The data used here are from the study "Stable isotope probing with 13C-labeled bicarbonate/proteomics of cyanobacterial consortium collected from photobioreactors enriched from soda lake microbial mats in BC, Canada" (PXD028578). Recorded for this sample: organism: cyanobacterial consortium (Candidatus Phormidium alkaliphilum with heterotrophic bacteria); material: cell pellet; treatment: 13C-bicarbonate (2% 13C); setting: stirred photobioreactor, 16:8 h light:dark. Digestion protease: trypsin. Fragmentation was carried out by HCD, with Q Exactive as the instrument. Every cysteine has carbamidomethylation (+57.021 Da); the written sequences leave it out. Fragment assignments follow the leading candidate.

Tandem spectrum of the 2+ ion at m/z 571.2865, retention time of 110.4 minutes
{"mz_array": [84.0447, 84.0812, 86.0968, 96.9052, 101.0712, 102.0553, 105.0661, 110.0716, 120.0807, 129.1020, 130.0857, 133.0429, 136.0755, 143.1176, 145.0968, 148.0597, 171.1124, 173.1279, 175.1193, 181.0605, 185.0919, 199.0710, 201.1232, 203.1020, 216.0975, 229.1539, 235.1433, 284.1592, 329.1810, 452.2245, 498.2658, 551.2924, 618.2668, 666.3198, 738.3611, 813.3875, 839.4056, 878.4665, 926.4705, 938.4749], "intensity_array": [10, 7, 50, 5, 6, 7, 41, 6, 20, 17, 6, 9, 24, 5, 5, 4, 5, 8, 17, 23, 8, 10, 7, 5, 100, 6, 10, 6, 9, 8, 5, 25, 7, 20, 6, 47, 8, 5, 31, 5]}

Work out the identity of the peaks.
y1 +R 175.1193; y3 +NY 452.2245; y4 +V 551.2924; y5 +D 666.3198; y6 +F 813.3875; y7 +I 926.4705; b2 +SQ 216.0975; b3 +I 329.1810; b2-NH3 199.0710; immonium Q-NH3 84.0447; immonium L/I 86.0968; immonium Q 101.0712; immonium F 120.0807; immonium Y 136.0755

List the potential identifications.
SQIFDVNYR
Confidence in the match: 0.99

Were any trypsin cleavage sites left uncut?
There are none.

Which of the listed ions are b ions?
b2 and b3.